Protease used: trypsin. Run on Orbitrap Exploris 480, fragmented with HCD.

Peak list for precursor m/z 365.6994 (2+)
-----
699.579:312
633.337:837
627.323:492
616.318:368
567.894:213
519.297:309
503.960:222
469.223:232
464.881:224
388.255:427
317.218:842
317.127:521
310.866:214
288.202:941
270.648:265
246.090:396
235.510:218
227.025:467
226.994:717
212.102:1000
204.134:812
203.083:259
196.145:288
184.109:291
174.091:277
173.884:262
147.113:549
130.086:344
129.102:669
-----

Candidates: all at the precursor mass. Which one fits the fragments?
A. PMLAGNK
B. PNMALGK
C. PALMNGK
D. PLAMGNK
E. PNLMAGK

PNMALGK, choice B.

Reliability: near certain
Peak labels:
ion	m/z
b2	212.102
y3	317.218
y6	633.337
y2	204.134
y1-H2O	129.102
y1	147.113
internal NMA	317.127
y4	388.255
internal NM	246.090
y6-NH3	616.318
y1-NH3	130.086
y5	519.297
a2	184.109
internal MA	203.083